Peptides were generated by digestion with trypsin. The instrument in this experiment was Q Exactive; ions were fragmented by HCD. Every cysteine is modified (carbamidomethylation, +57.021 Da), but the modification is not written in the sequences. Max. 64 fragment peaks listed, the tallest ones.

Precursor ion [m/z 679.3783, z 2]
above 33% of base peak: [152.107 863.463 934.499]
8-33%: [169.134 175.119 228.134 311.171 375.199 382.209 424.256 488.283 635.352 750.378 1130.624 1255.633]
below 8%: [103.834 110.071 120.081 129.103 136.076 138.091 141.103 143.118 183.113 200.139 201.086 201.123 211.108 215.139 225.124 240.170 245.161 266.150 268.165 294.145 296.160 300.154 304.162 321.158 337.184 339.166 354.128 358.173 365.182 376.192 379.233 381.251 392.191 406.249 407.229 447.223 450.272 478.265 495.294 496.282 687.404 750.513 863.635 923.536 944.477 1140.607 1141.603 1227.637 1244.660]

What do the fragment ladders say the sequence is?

Precursor at m/z 679.3783 and 2+, hence neutral mass 1356.742 Da.

y ions, from the C-terminus, starting at water plus a proton (19.018):
y1 175.119: +156.101 = R
y2 304.162: +129.043 = E
y3 375.199: +71.037 = A
y4 488.283: +113.084 = L/I
y5 635.352: +147.069 = F
y6 750.378: +115.026 = D
y7 863.463: +113.085 = L/I
y8 934.499: +71.036 = A
y(n) 1130.624: +196.125 = a gap that may be P + V (this step gives no order)
y(n) 1244.660: +114.036 = N
Interval from the last y ion to the full peptide (MH+): 113.09 = L/I

b series, reading in from the N-terminus, initial value a proton (1.007):
b2 228.134: +227.127 = a gap that may be A + R, or L/I + N, or Q + V (this step gives no order)
b(n) 424.256: +196.122 = a gap that may be P + V (this step gives no order)
b(n) 495.294: +71.038 = A

These singly charged ions give only part of the sequence: LN{196.122}ALDFLAER. I and L are not distinguished.

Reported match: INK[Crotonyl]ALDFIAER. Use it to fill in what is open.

K[Crotonyl] accounts for the 196.122 gap (calc. 196.121).
Calculated mass 1356.740 Da; observed 1356.742 Da.

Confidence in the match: 0.99
Fragment ions:
| m/z | ion |
|---|---|
| 175.119 | y(1) |
| 304.162 | y(2) |
| 375.199 | y(3) |
| 488.283 | y(4) |
| 635.352 | y(5) |
| 750.378 | y(6) |
| 863.463 | y(7) |
| 934.499 | y(8) |
| 1130.624 | y(9) |
| 1244.660 | y(10) |
| 228.134 | b(2) |
| 424.256 | b(3) |
| 495.294 | b(4) |
| 358.173 | y(3)-NH3 |
| 1227.637 | y(10)-NH3 |
| 211.108 | b(2)-NH3 |
| 406.249 | b(3)-H2O |
| 407.229 | b(3)-NH3 |
| 478.265 | b(4)-NH3 |
| 200.139 | a(2) |
| 201.086 | int. AE |
| 240.170 | int. K[Crotonyl]A-CO |
| 268.165 | int. K[Crotonyl]A |
| 300.154 | int. ALD |
| 311.171 | int. NK[Crotonyl] |
| 381.251 | int. K[Crotonyl]AL |
| 382.209 | int. NK[Crotonyl]A |
| 447.223 | int. ALDF |
| 120.081 | F immonium |